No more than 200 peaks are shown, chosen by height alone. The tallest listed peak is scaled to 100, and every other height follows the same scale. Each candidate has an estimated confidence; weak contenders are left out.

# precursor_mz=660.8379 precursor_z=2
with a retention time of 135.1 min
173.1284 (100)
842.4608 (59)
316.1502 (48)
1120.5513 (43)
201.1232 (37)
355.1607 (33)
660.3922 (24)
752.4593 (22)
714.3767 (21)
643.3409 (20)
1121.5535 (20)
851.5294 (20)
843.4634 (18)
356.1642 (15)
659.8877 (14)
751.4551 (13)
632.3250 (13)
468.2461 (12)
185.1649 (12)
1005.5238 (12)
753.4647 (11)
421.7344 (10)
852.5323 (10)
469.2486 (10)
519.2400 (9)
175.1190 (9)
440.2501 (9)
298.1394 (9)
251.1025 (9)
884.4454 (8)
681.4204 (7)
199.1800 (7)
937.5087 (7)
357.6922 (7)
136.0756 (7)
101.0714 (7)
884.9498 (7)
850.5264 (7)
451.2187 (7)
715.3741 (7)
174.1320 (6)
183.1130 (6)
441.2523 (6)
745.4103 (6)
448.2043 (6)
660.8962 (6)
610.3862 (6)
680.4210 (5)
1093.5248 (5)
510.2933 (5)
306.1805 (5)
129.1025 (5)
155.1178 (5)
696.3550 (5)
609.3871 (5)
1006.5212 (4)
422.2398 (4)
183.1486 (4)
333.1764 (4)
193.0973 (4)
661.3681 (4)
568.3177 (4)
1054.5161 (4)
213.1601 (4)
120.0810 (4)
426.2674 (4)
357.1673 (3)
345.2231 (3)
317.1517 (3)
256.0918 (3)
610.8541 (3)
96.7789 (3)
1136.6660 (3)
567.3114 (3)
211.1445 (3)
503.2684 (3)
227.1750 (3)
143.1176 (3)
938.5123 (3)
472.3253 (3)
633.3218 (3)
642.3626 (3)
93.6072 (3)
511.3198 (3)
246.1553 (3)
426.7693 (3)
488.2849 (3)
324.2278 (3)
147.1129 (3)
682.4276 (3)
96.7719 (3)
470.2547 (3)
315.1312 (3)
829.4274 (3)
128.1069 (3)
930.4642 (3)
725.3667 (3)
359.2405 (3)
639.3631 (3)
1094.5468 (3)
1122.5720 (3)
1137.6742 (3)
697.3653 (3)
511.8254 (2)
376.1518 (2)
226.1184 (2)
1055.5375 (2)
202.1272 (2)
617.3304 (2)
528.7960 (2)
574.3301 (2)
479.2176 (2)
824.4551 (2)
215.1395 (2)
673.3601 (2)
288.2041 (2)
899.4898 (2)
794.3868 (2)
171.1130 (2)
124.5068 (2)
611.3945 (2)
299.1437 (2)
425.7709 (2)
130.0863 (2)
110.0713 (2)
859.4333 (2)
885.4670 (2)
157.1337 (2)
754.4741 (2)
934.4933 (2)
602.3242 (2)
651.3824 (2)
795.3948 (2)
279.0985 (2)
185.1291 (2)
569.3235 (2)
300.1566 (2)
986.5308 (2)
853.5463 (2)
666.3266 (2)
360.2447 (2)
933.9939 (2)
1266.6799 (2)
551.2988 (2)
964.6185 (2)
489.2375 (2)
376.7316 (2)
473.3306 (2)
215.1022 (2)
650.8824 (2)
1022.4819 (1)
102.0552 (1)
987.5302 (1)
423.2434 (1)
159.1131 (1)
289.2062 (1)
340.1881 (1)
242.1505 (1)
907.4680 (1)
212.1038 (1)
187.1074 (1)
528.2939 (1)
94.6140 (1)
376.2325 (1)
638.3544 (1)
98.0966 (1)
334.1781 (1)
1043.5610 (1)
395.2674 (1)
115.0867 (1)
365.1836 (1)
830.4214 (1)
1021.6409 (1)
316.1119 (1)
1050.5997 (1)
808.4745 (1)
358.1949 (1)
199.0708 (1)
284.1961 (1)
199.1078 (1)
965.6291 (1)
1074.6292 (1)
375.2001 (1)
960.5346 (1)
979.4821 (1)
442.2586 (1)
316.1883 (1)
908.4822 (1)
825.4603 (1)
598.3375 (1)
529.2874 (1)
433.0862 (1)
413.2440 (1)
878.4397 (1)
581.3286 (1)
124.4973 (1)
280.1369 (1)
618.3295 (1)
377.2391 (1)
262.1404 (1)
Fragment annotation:
ion	m/z
y1	147.1129
y2	262.1404
y3	333.1764
y4	448.2043
y5	519.2400
y6	632.3250
y7	745.4103
y8	842.4608
y8^2	421.7344
y9	1005.5238
y9^2	503.2684
y10	1120.5513
b2	201.1232
b3	316.1502
b4	479.2176
y1-H2O	129.1025
y1-NH3	130.0863
y8-H2O	824.4551
b2-H2O	183.1130
b3-H2O	298.1394
a2	173.1284
a4	451.2187
internal LA-CO	157.1337
internal PI-CO	183.1486
internal LA	185.1291
internal VD-CO	187.1074
internal IL-CO	199.1800
internal PI	211.1445
internal VD	215.1022
internal IL	227.1750
internal DY-CO	251.1025
internal DY	279.0985
internal LAD	300.1566
internal PIL	324.2278
internal DYP	376.1518
internal PILA	395.2674
internal ILAD	413.2440
internal DYPI	489.2375
internal PILAD	510.2933
internal PILADA	581.3286
imm. Y	136.0756
a2 iso1	174.1320
b2 iso1	202.1272
b3-H2O iso1	299.1437
b3 iso1	317.1517
y3 iso1	334.1781
y8^2 iso1	422.2398
y6 iso1	633.3218
y8-H2O iso1	825.4603
y8 iso1	843.4634
y9 iso1	1006.5212
y10 iso1	1121.5535
y10 iso2	1122.5720
Proposed peptide: TVDYPILADADK [very strong]
PTMs: none; Chemical formula: C59H93N13O21; Error: +0.3 ppm; Explained intensity: 47%; Backbone bonds with an ion: 10 of 11; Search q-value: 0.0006

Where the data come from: Proteolysis was carried out with trypsin. Spectra from Q Exactive, fragmentation method HCD.